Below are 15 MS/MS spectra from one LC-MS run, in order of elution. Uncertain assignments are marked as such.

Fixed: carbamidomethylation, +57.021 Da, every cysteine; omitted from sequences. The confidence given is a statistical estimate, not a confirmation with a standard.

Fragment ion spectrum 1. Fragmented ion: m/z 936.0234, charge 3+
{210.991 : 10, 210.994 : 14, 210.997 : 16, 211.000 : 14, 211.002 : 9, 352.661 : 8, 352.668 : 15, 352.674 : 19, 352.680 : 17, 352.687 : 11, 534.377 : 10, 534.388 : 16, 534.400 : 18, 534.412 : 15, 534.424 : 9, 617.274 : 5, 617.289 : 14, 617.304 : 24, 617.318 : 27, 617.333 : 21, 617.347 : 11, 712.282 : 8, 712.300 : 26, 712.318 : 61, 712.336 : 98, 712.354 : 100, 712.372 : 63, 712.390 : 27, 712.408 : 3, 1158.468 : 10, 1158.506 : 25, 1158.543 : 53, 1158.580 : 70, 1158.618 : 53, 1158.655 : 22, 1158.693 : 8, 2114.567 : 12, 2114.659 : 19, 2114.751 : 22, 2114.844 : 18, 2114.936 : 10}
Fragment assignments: none
Best hit: unknown

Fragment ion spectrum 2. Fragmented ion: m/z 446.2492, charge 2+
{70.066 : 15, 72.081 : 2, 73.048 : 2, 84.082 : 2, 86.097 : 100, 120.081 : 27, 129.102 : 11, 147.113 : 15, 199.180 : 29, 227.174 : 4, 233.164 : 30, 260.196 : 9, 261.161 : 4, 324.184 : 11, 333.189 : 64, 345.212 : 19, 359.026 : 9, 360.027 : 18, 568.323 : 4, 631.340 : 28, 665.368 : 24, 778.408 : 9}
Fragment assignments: 70.066 is imm. P, 84.082 is imm. K-NH3, 86.097 is imm. L/I, 120.081 is imm. F, 129.102 is y1-H2O, 147.113 is y1, 233.164 is a2, 261.161 is b2, 345.212 is y3, 631.340 is y6, 778.408 is y7
Best hit: LFASQPTK
P(correct): 75%

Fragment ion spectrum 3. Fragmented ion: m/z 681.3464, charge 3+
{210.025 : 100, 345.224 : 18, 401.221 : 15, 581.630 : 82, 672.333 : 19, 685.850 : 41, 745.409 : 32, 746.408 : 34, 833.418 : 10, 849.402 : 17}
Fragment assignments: 345.224 is y3, 401.221 is y7++, 581.630 is y15+++, 672.333 is b6, 685.850 is y12++, 849.402 is b15++
Best hit: LADTRDPLTEEQRGDGLR
P(correct): 60%

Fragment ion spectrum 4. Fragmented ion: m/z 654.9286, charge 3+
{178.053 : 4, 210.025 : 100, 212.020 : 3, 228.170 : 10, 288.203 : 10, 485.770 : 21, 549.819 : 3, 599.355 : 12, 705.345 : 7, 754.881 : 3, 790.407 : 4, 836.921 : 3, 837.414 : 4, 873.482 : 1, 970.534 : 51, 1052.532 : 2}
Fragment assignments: none
Best hit: no reliable match

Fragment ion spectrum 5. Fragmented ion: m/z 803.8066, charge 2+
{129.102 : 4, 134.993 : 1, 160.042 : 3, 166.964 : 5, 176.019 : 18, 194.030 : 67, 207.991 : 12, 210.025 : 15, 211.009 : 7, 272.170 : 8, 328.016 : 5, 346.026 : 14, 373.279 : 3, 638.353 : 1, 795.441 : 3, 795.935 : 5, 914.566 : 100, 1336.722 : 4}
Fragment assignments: none
Best hit: no confident match

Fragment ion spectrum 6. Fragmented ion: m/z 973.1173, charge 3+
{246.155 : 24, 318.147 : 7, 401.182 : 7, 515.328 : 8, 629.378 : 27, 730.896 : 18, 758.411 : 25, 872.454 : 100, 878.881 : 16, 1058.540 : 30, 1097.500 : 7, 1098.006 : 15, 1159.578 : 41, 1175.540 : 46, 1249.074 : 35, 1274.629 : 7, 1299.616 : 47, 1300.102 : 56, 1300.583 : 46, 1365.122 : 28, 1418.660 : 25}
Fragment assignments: 246.155 is y2, 515.328 is y5, 629.378 is y6, 758.411 is y7, 872.454 is y8, 1058.540 is y9, 1159.578 is y10, 1418.660 is y13
Best hit: SVM[Oxidation]TFGVSHHLDATGSDTWNENGLVAR
P(correct): 65%
Other possibilities: SVMTFGVSH[Oxidation]HLDATGSDTWNENGLVAR (10%); SVMTFGVSHH[Oxidation]LDATGSDTWNENGLVAR (10%)

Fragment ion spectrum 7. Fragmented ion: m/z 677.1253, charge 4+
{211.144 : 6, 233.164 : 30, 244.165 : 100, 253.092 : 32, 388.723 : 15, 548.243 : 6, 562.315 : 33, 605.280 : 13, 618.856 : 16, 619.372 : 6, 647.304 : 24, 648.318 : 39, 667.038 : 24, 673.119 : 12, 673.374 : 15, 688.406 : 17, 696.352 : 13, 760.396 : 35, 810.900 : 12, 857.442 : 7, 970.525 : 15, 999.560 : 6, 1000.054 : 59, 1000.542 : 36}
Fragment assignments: 211.144 is internal PI, 244.165 is y2, 253.092 is b2, 388.723 is b7++, 562.315 is b10++, 618.856 is b11++, 688.406 is y6, 1000.542 is b18-H2O++
Best hit: HDGKKPIYALLQTLSNHTPYALPK
P(correct): 90%

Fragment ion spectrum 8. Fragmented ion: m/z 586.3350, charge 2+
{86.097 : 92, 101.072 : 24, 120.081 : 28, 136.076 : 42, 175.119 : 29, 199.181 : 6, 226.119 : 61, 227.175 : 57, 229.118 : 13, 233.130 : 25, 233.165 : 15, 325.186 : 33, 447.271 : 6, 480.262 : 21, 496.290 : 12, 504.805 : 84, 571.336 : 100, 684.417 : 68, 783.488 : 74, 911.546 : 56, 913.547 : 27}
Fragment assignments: 86.097 is imm. L/I, 101.072 is imm. Q, 136.076 is imm. Y, 175.119 is y1, 226.119 is internal PQ, 233.130 is a2, 325.186 is internal PQV, 496.290 is y8-NH3++, 504.805 is y8++, 571.336 is y4, 684.417 is y5, 783.488 is y6, 911.546 is y7
Best hit: YPQVLPWLR
P(correct): 98%

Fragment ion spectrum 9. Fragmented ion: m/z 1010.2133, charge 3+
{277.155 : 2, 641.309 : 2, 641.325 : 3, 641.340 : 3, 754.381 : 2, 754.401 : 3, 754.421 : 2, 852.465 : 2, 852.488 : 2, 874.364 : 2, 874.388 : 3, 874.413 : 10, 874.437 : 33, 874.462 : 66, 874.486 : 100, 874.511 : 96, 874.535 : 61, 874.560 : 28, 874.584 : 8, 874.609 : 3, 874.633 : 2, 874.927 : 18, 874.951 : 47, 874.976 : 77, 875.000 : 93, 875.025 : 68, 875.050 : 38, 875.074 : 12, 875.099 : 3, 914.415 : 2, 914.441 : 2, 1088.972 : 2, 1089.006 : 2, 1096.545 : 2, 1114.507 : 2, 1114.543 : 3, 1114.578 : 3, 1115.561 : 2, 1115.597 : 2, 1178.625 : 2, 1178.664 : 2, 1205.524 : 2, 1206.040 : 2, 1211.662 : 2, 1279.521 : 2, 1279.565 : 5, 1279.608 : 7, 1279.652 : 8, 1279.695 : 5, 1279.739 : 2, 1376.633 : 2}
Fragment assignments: none
Best hit: not identified

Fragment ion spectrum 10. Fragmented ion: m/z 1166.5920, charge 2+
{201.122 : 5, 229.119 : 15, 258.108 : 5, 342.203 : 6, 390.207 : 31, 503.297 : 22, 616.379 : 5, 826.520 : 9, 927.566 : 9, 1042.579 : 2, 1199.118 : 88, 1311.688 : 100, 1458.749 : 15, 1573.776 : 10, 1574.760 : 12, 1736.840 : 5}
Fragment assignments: none
Best hit: no peptide assigned

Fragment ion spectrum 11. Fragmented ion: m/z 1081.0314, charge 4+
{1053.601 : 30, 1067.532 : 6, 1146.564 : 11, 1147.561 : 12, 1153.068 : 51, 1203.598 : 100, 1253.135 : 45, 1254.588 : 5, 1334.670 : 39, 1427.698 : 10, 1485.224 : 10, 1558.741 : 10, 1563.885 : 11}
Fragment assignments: none
Best hit: not identified

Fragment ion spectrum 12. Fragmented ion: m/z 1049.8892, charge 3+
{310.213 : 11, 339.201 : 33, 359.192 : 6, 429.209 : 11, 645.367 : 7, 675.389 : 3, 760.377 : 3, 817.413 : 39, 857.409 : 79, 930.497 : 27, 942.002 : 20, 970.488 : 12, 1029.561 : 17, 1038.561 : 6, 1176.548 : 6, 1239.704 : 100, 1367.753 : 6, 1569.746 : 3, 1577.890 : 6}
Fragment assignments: none
Best hit: not identified

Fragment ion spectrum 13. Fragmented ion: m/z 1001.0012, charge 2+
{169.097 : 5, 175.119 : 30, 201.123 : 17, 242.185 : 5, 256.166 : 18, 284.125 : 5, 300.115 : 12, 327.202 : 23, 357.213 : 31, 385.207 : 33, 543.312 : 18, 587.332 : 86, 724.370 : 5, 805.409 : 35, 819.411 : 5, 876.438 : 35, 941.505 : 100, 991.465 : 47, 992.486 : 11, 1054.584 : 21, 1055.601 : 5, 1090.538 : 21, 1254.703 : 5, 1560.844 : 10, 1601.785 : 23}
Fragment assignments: none
Best hit: unassigned

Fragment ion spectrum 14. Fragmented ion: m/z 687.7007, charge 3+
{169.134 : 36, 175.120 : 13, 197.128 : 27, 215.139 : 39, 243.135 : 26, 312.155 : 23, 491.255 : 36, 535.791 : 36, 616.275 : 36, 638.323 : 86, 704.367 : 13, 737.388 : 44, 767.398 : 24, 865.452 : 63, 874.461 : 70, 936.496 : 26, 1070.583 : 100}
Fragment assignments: none
Best hit: no confident match

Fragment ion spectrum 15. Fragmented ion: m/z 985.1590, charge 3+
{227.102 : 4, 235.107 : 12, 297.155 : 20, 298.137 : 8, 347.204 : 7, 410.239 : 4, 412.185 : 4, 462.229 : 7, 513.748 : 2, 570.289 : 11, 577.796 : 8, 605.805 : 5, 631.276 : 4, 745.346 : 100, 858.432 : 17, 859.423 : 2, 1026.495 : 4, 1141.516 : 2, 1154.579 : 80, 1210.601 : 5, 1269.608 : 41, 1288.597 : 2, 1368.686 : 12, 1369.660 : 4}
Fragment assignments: 227.102 is internal PE, 235.107 is a2, 297.155 is internal PAQ, 347.204 is y3, 410.239 is internal PAQI, 412.185 is internal DPAQ, 462.229 is y4, 577.796 is y11++, 631.276 is b6, 745.346 is y7, 858.432 is y8, 1141.516 is b10, 1154.579 is y11, 1269.608 is y12, 1288.597 is b11, 1368.686 is y13
Best hit: DFPEAAFSLYFLALVDPAQIPADDTAR
P(correct): 90%

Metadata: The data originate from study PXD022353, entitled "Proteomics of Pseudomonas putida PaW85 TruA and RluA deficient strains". Origin (species): Pseudomonas putida KT2440. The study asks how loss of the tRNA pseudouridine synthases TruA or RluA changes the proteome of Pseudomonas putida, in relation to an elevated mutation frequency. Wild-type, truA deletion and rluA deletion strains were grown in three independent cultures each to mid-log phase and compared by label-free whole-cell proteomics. Conditions of this sample: strain: PaW85 (KT2440 isogenic); material: whole cells; genotype: truA deletion; medium: M9 glucose + casamino acids; time: mid-log phase. The digestion used trypsin. Spectrometer: LTQ Orbitrap XL.